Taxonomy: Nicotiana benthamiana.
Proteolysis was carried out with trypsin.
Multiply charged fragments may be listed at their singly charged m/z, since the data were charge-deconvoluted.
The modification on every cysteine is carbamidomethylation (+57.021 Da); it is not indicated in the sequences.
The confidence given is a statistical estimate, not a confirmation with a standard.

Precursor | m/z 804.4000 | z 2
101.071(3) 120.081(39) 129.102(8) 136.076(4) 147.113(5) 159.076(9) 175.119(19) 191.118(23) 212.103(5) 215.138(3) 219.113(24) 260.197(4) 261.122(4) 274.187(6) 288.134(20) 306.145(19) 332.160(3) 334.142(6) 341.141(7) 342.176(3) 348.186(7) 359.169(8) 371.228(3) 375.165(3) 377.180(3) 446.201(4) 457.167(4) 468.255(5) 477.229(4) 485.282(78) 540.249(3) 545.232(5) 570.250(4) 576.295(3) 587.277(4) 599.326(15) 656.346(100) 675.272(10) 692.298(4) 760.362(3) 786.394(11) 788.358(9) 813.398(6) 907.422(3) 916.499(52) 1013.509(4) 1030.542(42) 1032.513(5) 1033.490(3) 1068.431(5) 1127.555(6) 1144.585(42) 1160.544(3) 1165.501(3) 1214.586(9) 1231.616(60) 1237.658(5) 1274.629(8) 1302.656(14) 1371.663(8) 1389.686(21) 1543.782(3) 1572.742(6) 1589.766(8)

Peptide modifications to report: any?
Negative.

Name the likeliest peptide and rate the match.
{"FASASNNLFGNPNVR": "99%"}

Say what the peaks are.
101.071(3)[?] 120.081(39)[F immonium] 129.102(8)[?] 136.076(4)[?] 147.113(5)[?] 159.076(9)[AS internal] 175.119(19)[y1+] 191.118(23)[a2+] 212.103(5)[NP internal] 215.138(3)[?] 219.113(24)[b2+] 260.197(4)[?] 261.122(4)[?] 274.187(6)[y2+] 288.134(20)[b3-H2O+] 306.145(19)[b3+] 332.160(3)[?] 334.142(6)[?] 341.141(7)[?] 342.176(3)[NNL internal] 348.186(7)[?] 359.169(8)[b4-H2O+] 371.228(3)[?] 375.165(3)[?] 377.180(3)[b4+] 446.201(4)[b5-H2O+] 457.167(4)[?] 468.255(5)[y4-NH3+] 477.229(4)[?] 485.282(78)[y4+] 540.249(3)[?] 545.232(5)[?] 570.250(4)[?] 576.295(3)[?] 587.277(4)[?] 599.326(15)[y5+] 656.346(100)[y6+] 675.272(10)[b7-NH3+] 692.298(4)[b7+] 760.362(3)[?] 786.394(11)[y7-NH3+] 788.358(9)[b8-NH3+] 813.398(6)[?] 907.422(3)[?] 916.499(52)[y8+] 1013.509(4)[y9-NH3+] 1030.542(42)[y9+] 1032.513(5)[?] 1033.490(3)[?] 1068.431(5)[?] 1127.555(6)[y10-NH3+] 1144.585(42)[y10+] 1160.544(3)[?] 1165.501(3)[?] 1214.586(9)[y11-NH3+] 1231.616(60)[y11+] 1237.658(5)[?] 1274.629(8)[?] 1302.656(14)[y12+] 1371.663(8)[y13-H2O+] 1389.686(21)[y13+] 1543.782(3)[?] 1572.742(6)[?] 1589.766(8)[?]

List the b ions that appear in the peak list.
b2, b3, b4 and b7.

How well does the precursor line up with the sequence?
That is an error of +0.2 ppm, since the calculated m/z is 804.3999.

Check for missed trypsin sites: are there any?
It has none.